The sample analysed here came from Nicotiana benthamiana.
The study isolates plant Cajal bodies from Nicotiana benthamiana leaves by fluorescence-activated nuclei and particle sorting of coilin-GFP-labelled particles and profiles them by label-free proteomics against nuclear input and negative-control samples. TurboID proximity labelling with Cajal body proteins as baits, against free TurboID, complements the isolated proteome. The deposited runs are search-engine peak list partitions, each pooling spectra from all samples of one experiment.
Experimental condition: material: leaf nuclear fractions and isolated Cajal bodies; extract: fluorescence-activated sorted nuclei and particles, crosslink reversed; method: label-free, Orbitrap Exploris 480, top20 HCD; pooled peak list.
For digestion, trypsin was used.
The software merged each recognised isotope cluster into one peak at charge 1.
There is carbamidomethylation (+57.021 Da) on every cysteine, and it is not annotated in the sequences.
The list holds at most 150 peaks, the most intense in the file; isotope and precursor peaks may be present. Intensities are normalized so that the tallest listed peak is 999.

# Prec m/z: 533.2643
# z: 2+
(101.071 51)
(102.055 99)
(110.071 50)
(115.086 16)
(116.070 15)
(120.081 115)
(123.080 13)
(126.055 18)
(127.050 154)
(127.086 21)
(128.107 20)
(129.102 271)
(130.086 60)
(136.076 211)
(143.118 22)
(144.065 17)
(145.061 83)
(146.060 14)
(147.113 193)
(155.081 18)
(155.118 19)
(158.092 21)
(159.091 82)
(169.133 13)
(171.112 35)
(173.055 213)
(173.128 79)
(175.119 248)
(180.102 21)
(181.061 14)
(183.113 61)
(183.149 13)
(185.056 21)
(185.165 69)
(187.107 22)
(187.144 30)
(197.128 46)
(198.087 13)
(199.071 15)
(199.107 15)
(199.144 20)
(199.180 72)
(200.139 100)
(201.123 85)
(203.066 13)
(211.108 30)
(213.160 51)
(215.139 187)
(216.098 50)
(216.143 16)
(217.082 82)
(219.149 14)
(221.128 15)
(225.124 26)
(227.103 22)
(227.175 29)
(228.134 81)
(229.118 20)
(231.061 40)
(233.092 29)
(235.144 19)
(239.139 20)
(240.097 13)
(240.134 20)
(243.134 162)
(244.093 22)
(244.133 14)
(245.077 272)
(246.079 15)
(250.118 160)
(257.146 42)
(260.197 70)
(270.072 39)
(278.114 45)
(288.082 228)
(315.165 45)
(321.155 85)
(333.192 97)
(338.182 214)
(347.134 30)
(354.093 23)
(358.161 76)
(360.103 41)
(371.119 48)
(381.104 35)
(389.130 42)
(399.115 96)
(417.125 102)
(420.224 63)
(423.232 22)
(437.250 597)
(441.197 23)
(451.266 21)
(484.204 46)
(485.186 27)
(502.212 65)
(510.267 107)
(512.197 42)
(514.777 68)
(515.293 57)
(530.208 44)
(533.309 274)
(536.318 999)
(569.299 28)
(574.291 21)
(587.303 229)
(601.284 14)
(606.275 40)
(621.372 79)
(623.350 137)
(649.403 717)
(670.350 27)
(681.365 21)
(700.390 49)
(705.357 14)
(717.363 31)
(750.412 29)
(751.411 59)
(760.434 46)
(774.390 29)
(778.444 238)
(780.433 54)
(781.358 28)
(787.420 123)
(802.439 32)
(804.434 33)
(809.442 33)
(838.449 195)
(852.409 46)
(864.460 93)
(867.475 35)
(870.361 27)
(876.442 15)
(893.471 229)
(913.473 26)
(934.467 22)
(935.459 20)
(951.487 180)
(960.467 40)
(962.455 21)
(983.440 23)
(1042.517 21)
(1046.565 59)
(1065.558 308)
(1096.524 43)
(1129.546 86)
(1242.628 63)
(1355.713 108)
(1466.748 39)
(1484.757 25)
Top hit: GDDELVVYR
Reliability: firm, 99%
Other possibilities: none close
Formula: C46H72N12O17 | Mass error: +0.2 ppm | Intensity explained: 49% | Bond coverage: 7 of 8 | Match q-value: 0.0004 | Order taken from the database: G1-D2
Labelled peaks:
ion	m/z
y4	536.32
y5	649.40
y3	437.25
internal DE	245.08
y1	175.12
y6	778.44
y7	893.47
b3	288.08
y2	338.18
b2	173.06
immonium Y	136.08
internal EL-CO	215.14
internal EL	243.13
b4	417.13
immonium E	102.06
b4-H2O	399.12
y2-NH3	321.16
a2	145.06
internal DE-CO	217.08
internal DEL	358.16
internal LV-CO	185.17
a5	502.21
y3-NH3	420.22
internal LV	213.16
y6-H2O	760.43
b5	530.21
a4	389.13
b5-H2O	512.20
internal DDE	360.10
internal DD	231.06
b3-H2O	270.07
internal EL-H2O	225.12
y1-NH3	158.09
internal VV	199.14
internal EL-CO iso1	216.14
internal DE iso1	246.08
y7-NH3	876.44
internal DD-CO	203.07